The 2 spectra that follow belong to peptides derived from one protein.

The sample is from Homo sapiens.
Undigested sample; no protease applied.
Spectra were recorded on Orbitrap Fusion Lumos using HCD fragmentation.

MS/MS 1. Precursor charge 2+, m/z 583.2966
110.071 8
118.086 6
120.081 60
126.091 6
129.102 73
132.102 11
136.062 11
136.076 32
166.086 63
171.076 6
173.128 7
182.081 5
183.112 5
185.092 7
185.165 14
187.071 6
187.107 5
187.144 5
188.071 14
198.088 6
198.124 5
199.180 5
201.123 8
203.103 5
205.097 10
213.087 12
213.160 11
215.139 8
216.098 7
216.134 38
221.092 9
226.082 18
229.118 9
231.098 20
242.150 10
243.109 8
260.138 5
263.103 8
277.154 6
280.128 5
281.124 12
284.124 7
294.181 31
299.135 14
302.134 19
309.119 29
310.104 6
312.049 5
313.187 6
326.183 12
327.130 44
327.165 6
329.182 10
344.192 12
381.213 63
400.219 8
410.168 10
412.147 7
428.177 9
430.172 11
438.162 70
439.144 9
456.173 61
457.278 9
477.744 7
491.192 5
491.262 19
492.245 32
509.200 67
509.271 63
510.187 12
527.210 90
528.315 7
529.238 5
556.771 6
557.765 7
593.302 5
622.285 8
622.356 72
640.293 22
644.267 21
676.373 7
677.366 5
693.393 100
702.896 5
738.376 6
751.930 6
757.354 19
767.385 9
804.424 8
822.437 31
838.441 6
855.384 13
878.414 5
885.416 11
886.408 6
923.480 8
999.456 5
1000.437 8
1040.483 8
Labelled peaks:
y(1) 166.086
y(2) 294.181
y(3) 381.213
y(4) 509.271
y(5) 622.356
y(6) 693.393
y(7) 822.437
y(8) 923.480
b(2) 243.109
y(2)-NH3 277.154
y(4)-H2O 491.262
y(4)-NH3 492.245
y(6)-NH3 676.373
y(7)-H2O 804.424
b(2)-NH3 226.082
b(3)-NH3 327.130
b(4)-NH3 456.173
b(5)-NH3 527.210
b(6)-NH3 640.293
b(8)-NH3 855.384
int NT-H2O 198.088
int SK-H2O 198.124
int TE-CO 203.103
int TE-H2O 213.087
int NT 216.098
int SK 216.134
int TE 231.098
int LQ 242.150
int TEA-H2O 284.124
int TEA 302.134
int ALQ 313.187
int QSK-H2O 326.183
int LQS 329.182
int QSK 344.192
int ALQS 400.219
int LQSK 457.278
immonium F 120.081
Best hit: QNTEALQSKF
Confidence: 99%

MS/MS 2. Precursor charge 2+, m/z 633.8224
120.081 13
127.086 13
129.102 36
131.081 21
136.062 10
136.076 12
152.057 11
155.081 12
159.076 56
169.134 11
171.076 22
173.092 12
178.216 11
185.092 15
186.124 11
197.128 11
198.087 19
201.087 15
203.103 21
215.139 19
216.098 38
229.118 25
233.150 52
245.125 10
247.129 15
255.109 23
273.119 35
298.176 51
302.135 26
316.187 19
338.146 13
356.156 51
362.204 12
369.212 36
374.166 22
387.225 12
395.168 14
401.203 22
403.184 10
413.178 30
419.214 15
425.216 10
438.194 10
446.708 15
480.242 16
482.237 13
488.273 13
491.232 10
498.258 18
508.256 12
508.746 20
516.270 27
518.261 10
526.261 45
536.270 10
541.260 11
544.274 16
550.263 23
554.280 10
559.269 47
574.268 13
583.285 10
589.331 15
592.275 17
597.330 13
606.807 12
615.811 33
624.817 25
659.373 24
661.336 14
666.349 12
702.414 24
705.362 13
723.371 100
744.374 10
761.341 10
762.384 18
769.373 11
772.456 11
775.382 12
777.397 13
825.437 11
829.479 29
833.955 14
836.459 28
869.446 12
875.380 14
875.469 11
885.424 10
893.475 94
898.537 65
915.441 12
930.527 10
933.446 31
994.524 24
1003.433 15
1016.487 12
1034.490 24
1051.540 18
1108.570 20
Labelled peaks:
y(2) 233.150
y(6) 666.349
y(7) 723.371
y(8) 836.459
y(9) 893.475
y(10) 994.524
y(11) 1051.540
y(12) 1108.570
b(2) 159.076
b(3) 216.098
b(4) 273.119
b(5) 374.166
b(7) 544.274
b(11) 933.446
b(12) 1034.490
y(2)-H2O 215.139
y(3)-H2O 316.187
y(7)-CH4SO 659.373
y(7)-H2O 705.362
y(8)-CH4SO 772.456
y(9)-CH4SO 829.479
y(9)-H2O 875.469
y(10)-CH4SO 930.527
b(3)-H2O 198.087
b(4)-H2O 255.109
b(5)-H2O 356.156
b(6)-H2O 413.178
b(7)-H2O 526.261
b(8)-H2O 583.285
b(11)-CH4SO 869.446
b(11)-H2O 915.441
b(12)-H2O 1016.487
b(12)-H2O 2+ 508.746
b(13)-H2O 2+ 559.269
a(2) 131.081
a(4) 245.125
precursor-H2O 2+ 624.817
int TT-H2O 185.092
int GK 186.124
int TT 203.103
Best hit: TGGGTGLGKGM[Oxidation]TTL
Confidence: 99%
Another precursor seems to contribute: SM[Oxidation]ANRGQNQPVLNITNK, charge 3, m/z 634.33; its peaks: y(3) 362.204, y(5) 589.331, y(6) 702.414, b(7) 761.341, b(8) 875.380, y(8) 898.537, b(9) 1003.433

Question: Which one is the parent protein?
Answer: 2,4-dienoyl-CoA reductase [(3E)-enoyl-CoA-producing], mitochondrial (DECR1, Q16698).

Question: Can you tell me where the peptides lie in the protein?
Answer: QNTEALQSKF (34-43), TGGGTGLGKGMTTL (65-78).

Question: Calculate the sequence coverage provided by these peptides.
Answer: Coverage: 24 of 335 residues, 7%.